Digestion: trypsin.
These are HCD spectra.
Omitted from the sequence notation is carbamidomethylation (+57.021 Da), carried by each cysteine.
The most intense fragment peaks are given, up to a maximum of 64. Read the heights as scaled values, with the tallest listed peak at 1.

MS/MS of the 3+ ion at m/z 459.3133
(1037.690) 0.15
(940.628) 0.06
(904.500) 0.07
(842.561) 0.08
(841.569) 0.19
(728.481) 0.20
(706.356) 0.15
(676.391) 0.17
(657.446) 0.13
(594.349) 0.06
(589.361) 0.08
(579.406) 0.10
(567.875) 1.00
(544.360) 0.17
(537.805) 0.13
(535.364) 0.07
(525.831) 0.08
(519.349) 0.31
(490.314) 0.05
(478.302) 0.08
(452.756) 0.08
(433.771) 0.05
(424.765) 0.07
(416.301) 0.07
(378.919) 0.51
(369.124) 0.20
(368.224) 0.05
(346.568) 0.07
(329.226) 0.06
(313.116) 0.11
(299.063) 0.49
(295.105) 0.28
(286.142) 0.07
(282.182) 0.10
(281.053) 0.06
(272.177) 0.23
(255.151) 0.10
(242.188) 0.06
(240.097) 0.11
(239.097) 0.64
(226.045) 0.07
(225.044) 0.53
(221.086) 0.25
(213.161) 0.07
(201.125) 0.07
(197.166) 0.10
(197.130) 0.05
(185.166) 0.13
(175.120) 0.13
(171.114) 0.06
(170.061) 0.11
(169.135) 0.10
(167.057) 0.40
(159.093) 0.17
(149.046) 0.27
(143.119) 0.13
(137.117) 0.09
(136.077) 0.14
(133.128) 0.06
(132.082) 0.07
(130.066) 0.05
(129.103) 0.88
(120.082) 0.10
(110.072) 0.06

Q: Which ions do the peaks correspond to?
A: y1 +R = 175.12, y3 +LK = 416.30, y4 +Q = 544.36, y5 +I = 657.45, y5^2+ = 329.23, y6 +A = 728.48, y7 +L = 841.57, y8 +V = 940.63, y9 +P = 1037.69, y9^2+ = 519.35, y9^3+ = 346.57, y10^2+ +P = 567.88, y10^3+ = 378.92, b2 +KL = 242.19, b5 +PPV = 535.36, internal PPVLA = 478.30

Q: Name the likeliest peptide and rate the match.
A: KLPPVLAIQLKR
ID confidence: 0.99
Lower-ranked matches: none found